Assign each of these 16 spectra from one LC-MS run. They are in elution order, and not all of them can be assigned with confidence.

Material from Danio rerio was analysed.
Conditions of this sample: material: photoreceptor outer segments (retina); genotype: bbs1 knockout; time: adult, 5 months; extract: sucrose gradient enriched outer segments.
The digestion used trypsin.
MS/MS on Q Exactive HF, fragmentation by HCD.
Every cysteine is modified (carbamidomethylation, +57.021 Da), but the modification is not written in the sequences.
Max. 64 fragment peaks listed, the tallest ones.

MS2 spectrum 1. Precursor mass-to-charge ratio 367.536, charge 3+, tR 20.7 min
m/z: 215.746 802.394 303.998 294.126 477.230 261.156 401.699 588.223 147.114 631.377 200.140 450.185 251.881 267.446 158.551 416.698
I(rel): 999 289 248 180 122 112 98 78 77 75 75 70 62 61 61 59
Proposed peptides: {"VAKPDITDNK": "strong, 90%"}
Order taken from the database: V1-K3, P4-I6, T7-D8
Labelled peaks: y7 (802.394), y4 (477.230), y2 (261.156), y7(2+) (401.699), y1 (147.114)

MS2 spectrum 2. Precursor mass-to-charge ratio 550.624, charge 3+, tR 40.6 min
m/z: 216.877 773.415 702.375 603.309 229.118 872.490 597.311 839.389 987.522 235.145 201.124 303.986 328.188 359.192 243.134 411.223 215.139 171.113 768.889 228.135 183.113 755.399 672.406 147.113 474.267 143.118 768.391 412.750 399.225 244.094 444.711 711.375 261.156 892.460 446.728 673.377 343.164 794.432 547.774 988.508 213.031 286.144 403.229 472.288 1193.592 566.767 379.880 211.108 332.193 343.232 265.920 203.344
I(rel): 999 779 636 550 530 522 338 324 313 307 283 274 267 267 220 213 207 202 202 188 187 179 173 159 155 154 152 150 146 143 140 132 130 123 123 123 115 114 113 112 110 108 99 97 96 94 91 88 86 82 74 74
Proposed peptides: {"LNEVVTTHGPIEPDK isolated at M+1": "very strong, 99%"}
Order taken from the database: E3-V4, G9-E12, P13-D14
Labelled peaks: y13-18(2+) (702.375), y11(2+) (597.311), int EVV (328.188), y3 (359.192), y14(2+) iso1 (768.889), b2 (228.135), y7 (755.399), y1 (147.113), y14(2+) (768.391), y13(2+) (711.375), y8 (892.460), y8(2+) (446.728), int NEV (343.164), y10(2+) (547.774), y11 (1193.592), b2-17 (211.108)

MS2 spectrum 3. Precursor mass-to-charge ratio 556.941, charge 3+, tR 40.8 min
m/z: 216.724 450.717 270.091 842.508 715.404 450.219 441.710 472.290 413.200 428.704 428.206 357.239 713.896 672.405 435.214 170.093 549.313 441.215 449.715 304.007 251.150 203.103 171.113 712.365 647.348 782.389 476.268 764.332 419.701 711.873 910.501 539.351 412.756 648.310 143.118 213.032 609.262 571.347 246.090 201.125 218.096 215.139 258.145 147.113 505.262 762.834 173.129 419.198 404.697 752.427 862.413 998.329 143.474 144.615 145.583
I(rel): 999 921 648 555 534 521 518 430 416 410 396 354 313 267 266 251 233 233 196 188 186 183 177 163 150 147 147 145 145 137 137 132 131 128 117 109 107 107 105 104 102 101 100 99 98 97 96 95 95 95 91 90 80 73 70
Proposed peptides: {"NMENVEHVPLTQEK isolated at M+1": "moderate, 80%", "something else": "very weak, 20%"}
Labelled peaks: y6 (715.404), y11(2+) (647.348), y8(2+) (476.268), y12(2+) (711.873), b2 (246.090), a2 (218.096), y2-18 (258.145), y1 (147.113), y4 (505.262)

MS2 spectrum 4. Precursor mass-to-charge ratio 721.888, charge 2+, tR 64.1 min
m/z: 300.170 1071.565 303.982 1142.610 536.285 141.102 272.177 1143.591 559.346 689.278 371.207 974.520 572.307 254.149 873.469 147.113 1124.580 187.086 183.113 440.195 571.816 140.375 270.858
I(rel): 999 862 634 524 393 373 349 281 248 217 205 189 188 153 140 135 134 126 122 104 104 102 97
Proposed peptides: {"LWAPTAENPTTLK isolated at M+1": "very strong, 99%"}
Order taken from the database: L1-W2, A6-N8, P9-L12
Labelled peaks: b2 (300.170), y10 (1071.565), y11 (1142.610), y10(2+) (536.285), a2 (272.177), y5 (559.346), b3 (371.207), y9 (974.520), y8 (873.469), y1 (147.113), y11-18 (1124.580), y11(2+) (571.816)

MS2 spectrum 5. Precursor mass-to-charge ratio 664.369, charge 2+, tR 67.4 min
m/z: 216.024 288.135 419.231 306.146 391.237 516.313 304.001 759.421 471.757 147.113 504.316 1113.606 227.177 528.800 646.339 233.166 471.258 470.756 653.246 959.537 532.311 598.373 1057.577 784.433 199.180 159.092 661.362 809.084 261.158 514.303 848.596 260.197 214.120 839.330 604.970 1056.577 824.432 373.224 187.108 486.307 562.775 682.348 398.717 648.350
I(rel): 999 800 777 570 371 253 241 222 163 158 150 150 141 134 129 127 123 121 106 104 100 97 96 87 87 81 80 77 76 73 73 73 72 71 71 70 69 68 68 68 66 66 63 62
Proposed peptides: {"VNGPSLLEQEIK isolated at M+1": "very strong, 99%"}
Order taken from the database: V1-N2, S5-L6, E8-E10
Labelled peaks: y6 (759.421), y8-17(2+) (471.757), y1 (147.113), y10 (1113.606), y9(2+) (528.800), y5 (646.339), y8 (959.537), y9 iso1 (1057.577), y2 (260.197), b2 (214.120), y9 (1056.577)

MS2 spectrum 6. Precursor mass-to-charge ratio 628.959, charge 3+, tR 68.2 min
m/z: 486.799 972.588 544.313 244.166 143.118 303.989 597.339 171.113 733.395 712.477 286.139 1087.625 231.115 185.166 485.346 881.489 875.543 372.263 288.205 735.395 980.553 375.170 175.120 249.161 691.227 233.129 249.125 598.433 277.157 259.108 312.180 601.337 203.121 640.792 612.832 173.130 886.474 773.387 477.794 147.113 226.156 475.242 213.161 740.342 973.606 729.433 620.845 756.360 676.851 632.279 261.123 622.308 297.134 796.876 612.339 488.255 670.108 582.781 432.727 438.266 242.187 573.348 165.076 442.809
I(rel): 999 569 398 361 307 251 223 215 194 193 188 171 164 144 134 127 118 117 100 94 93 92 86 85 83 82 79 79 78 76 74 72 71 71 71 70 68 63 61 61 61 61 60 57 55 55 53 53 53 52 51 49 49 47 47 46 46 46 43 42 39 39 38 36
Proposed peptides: {"EFQSLDGNEELFYHR isolated at M+1": "strong, 90%"}
Order taken from the database: E1-Q3, S4-D6, G7-E9
Labelled peaks: y5 (735.395), y1 (175.120), a2 (249.125), b2-18 (259.108), y2 (312.180), y3 (475.242), y12(2+) (740.342), y4 (622.308), y9(2+) (582.781), y6(2+) (432.727)

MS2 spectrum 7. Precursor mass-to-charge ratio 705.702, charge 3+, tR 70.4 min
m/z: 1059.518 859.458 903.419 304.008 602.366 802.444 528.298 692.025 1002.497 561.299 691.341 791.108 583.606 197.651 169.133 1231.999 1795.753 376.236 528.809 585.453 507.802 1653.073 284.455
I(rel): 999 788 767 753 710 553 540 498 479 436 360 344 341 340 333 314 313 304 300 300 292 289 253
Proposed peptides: {"LRYEEPDVGPVEQGVASLR isolated at M+1": "strong, 90%"}
Order taken from the database: L1-E5, P6-D7, P10-V11, E12-Q13, G14-R19
Labelled peaks: b9 (1059.518), y8 (859.458), b7 (903.419), y6 (602.366), y10(2+) (528.298), b8 (1002.497), b5 (691.341)

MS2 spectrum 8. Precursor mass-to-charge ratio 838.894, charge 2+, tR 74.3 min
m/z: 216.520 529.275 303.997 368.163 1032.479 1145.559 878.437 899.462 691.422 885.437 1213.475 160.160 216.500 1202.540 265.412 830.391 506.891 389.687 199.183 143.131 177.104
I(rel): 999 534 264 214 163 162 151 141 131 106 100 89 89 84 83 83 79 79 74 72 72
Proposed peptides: {"GFYYLM[Oxidation]NELPQER isolated at M+1": "strong, 90%"}
Order taken from the database: G1-Y3, N7-L9, P10-R13
Labelled peaks: y4 (529.275), b3 (368.163), y8 (1032.479), y9 (1145.559), y7 (885.437), a2 (177.104)

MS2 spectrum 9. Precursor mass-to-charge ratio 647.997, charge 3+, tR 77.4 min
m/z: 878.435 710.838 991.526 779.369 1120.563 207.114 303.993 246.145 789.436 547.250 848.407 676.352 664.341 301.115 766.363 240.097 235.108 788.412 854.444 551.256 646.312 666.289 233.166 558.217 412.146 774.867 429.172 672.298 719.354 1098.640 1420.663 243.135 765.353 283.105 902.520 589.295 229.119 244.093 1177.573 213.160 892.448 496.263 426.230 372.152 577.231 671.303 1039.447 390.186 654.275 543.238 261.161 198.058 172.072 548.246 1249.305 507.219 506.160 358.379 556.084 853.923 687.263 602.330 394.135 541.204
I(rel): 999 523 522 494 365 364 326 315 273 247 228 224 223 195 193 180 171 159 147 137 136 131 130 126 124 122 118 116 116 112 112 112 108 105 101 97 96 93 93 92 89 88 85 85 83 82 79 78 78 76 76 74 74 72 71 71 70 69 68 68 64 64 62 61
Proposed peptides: {"SFMM[Oxidation]SDKPVLLEASLEK isolated at M+1": "moderate, 80%", "something else": "very weak, 20%"}
Labelled peaks: a2 (207.114), y7 (789.436), y6 (676.352), b2 (235.108), y14(2+) (788.412), y10 (1098.640), y8 (902.520)

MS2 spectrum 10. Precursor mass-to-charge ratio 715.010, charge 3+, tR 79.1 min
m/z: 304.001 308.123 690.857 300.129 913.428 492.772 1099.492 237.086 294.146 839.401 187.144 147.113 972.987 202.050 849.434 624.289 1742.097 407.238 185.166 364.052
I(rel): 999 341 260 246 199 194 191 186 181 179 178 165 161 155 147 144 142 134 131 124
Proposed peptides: {"NGQLAATIDSAGETEEFLM[Oxidation]K isolated at M+2": "strong, 90%"}
Order taken from the database: N1-Q3, L4-A11, G12-E13, T14-L18
Labelled peaks: b3 (300.129), y7 (913.428), y9 (1099.492), y2 (294.146), y1 (147.113), y7-64 (849.434)

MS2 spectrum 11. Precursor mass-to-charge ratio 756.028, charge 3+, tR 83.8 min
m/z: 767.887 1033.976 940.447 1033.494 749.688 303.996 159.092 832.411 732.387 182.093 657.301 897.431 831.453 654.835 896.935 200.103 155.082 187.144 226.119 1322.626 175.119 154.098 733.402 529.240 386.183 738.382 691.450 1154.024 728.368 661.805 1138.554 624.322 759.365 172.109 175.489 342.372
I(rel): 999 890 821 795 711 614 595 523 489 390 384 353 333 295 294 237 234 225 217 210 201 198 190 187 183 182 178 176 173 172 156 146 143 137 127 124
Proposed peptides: {"QAWSEEPEQRPTFEDIFR isolated at M+1": "strong, 90%"}
Order taken from the database: Q1-A2, P7-E8, Q9-F17
Labelled peaks: y12(2+) (767.887), y15(2+) (940.447), y16(2+) (1033.494), prec-18(3+) (749.688), Imm-W (159.092), y13(2+) (832.411), b2-18 (182.093), y14(2+) iso1 (897.431), y10(2+) (654.835), y14(2+) (896.935), b2 (200.103), y1 (175.119), b3 (386.183), a2 (172.109)

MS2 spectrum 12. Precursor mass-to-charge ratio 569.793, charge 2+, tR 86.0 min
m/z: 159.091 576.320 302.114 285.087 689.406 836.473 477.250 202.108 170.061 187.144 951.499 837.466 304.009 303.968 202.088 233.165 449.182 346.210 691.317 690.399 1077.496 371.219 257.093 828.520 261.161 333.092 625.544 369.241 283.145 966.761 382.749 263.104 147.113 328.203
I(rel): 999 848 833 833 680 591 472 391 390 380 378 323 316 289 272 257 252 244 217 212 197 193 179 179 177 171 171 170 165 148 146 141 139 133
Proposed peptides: {"WDFIVMQAK isolated at M+1": "very strong, 99%"}
Order taken from the database: Q7-A8
Labelled peaks: Imm-W (159.091), y5 (576.320), b2 (302.114), y6 (689.406), y7 (836.473), y4 (477.250), y8 (951.499), int FI-28 (233.165), b3 (449.182), y3 (346.210), int FI (261.161), int DF (263.104), y1 (147.113)

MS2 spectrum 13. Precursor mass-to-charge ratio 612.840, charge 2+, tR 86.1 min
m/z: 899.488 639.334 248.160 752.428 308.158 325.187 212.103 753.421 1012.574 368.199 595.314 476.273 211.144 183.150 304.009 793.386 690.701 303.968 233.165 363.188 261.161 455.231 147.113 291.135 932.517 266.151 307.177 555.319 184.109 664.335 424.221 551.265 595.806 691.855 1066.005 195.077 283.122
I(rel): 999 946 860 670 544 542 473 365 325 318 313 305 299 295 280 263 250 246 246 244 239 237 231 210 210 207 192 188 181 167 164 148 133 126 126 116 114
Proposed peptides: {"NPLFIYIDTK isolated at M+1": "very strong, 99%"}
Order taken from the database: F4-I5
Labelled peaks: y7 (899.488), y5 (639.334), y2 (248.160), b3-17 (308.158), b3 (325.187), b2 (212.103), y8 (1012.574), y6-17(2+) (368.199), y4 (476.273), int PL (211.144), int PL-28 (183.150), int LF-28 (233.165), y3 (363.188), int LF (261.161), b4-17 (455.231), y1 (147.113), b3-18 (307.177), y9(2+) (555.319), a2 (184.109), int FIY (424.221), b2-17 (195.077)

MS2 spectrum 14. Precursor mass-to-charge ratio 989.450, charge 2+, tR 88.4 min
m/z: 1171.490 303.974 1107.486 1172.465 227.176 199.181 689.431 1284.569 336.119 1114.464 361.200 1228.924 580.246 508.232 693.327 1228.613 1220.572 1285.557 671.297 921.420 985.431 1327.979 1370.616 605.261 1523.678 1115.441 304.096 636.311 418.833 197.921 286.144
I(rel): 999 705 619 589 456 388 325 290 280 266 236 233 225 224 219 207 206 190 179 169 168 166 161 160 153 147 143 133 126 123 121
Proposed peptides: {"ILYGDMLGEENAYM[Oxidation]WR isolated at M+1": "very strong, 99%"}
Order taken from the database: Y3-M6, E10-A12, W15-R16
Labelled peaks: y9 (1171.490), y9-64 (1107.486), b2 (227.176), a2 (199.181), y10 (1284.569), int YGD (336.119), y8 (1114.464), y2 (361.200), y3 (508.232), b6 (693.327), y10-64 (1220.572), y4 (671.297), y7-64 (921.420), y7 (985.431), int GDM (304.096)

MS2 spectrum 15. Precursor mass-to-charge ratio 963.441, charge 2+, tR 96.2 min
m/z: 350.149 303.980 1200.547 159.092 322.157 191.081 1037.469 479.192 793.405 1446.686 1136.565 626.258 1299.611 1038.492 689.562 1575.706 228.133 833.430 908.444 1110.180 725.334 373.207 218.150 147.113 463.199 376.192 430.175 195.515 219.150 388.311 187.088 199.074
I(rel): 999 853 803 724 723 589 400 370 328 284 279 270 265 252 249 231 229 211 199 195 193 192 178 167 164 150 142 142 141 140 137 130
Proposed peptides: {"YWEFVYEDSM[Oxidation]DLIAK isolated at M+1": "very strong, 99%"}
Order taken from the database: Y1-W2, S9-I13
Labelled peaks: b2 (350.149), y10 (1200.547), Imm-W (159.092), a2 (322.157), y9 (1037.469), b3 (479.192), y7 (793.405), y12 (1446.686), b4 (626.258), y11 (1299.611), y13 (1575.706), y8 (908.444), b5 (725.334), y2 (218.150), y1 (147.113), int WEF (463.199)

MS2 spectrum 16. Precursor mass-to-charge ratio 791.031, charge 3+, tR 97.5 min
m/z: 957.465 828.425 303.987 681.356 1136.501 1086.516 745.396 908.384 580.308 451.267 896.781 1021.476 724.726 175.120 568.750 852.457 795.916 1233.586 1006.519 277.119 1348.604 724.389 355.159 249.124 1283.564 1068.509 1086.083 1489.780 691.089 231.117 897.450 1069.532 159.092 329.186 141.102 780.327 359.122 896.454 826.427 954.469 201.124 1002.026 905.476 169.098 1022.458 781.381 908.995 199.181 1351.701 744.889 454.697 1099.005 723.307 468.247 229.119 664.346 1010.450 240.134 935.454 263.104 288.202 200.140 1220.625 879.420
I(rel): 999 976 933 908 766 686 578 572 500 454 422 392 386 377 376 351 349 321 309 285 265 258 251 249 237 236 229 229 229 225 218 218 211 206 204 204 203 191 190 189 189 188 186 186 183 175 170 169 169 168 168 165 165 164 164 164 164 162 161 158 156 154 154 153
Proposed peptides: {"AGDINHDGQLDFEEFTEYLR isolated at M+2": "very strong, 99%"}
Order taken from the database: A1-D7
Labelled peaks: y7 (957.465), y6 (828.425), y5 (681.356), b11 (1136.501), y8 (1086.516), b9 (908.384), y4 (580.308), y3 (451.267), b10 (1021.476), y1 (175.120), b11(2+) (568.750), y9 (1233.586), int FE (277.119), y10 (1348.604), int FT (249.124), b12 (1283.564), y8-18 (1068.509), b8 (780.327), int DI-28 (201.124), b9(2+) (454.697), b7 (723.307), int DI (229.119), int DF (263.104), y2 (288.202)